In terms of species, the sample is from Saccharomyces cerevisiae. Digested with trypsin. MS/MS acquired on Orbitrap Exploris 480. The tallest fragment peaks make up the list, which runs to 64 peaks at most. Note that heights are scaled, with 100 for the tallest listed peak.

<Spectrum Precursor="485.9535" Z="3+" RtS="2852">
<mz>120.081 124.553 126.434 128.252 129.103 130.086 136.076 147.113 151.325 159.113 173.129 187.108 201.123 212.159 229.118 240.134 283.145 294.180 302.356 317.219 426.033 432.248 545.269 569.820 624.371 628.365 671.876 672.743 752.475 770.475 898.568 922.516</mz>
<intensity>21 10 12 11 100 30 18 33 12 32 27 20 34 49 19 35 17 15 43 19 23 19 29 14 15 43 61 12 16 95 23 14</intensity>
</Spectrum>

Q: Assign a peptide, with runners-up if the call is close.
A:
- LSVEEKPIKDGIK (high)

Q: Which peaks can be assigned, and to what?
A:
mz,ion
129.103,y1-H2O
130.086,y1-NH3
147.113,y1
159.113,y3 2+
173.129,a2
187.108,int SV
201.123,b2
229.118,int VE
317.219,y3
432.248,y4
569.820,y10-H2O 2+
624.371,int PIKDGI
628.365,y11 2+
671.876,y12 2+
752.475,y7-H2O
770.475,y7
898.568,y8

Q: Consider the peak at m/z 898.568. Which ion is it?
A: Assignment for m/z 898.568: y8, i.e. the last 8 residues (KPIKDGIK), charge 1+.

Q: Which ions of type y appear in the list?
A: y1, y3, y4, y7, y8, y11 and y12.

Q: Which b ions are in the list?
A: b2.